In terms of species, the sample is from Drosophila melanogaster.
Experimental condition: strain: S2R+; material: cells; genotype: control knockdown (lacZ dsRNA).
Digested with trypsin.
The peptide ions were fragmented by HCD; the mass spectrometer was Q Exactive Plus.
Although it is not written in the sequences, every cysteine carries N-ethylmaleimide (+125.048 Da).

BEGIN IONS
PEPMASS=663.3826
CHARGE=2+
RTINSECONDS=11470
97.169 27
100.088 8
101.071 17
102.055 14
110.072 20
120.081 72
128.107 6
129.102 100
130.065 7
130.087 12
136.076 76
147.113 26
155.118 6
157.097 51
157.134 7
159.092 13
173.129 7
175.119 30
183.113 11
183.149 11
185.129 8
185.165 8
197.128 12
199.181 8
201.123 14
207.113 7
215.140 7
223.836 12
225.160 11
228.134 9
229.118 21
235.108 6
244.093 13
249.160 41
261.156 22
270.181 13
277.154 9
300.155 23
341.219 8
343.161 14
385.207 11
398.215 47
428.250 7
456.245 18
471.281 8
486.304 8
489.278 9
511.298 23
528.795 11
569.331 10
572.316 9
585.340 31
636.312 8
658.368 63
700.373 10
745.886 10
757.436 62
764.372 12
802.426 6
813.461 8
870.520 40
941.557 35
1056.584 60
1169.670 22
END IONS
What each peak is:
147.113  y1 +K
261.156  y2 +N
398.215  y3 +H
511.298  y4 +L
658.368  y5 +F
757.436  y6 +V
870.520  y7 +L
941.557  y8 +A
471.281  y8^2
1056.584  y9 +D
528.795  y9^2
1169.670  y10 +L
585.340  y10^2
157.097  b2 +GV
270.181  b3 +L
385.207  b4 +D
456.245  b5 +A
569.331  b6 +L
130.087  y1-NH3
129.102  a2
428.250  a5
157.134  internal AL-CO
185.129  internal AL
201.123  internal LD-CO
229.118  internal LD
300.155  internal LDA
110.072  immonium H
120.081  immonium F
ID: GVLDALVFLHNK
Match probability: 99%
Alternative assignments: n/a
PTMs: none
Elemental formula: C62H100N16O16
Mass error: +0.2 ppm
Backbone bonds with an ion: 10 of 11
Protein: non-specific serine/threonine protein kinase (Gcn2, A0A0B4KHX7)
Protein positions: 377-388
Organism: Drosophila melanogaster
Neutral mass: 1324.751 Da
Residues the ladder does not order: G1-V2